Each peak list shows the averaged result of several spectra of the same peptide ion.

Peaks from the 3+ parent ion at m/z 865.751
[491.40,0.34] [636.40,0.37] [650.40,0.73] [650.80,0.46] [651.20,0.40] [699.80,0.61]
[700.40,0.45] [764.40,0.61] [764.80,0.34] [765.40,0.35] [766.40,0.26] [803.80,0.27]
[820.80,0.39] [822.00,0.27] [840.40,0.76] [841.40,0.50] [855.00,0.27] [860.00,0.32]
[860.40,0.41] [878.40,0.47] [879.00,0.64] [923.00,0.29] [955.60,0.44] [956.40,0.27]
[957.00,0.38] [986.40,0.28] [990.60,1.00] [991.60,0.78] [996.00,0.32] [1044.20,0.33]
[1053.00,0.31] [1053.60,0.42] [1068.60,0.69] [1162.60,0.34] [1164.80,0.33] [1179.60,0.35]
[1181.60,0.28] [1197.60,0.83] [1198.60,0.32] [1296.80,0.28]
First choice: MFVIDRIDGDHVELDSFDISGSK, probability 99%
Residues the ladder does not order: M1-D8, G9-D10, S16-D18, I19-G21, S22-K23
Fragment matches:
491.40,y(5)+
650.40,b(11)++
699.80,b(12)++
764.40,b(13)++
803.80,y(15)++
840.40,y(8)+
841.40,y(8)+ iso1
860.00,parent-H2O+++
878.40,b(15)++
955.60,y(9)+
956.40,y(9)+ iso1
986.40,b(17)-H2O++ or y(18)-H2O++
990.60,b(8)+
991.60,b(8)+ iso1
1053.00,y(19)++ or b(18)++
1068.60,y(10)+
1162.60,b(10)+
1181.60,b(21)++
1197.60,y(11)+
1198.60,y(11)+ iso1
1296.80,y(12)+

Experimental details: Species: Danio rerio. Fragmentation was done with CID. Fragment masses are of low resolution, good to about 0.5 m/z.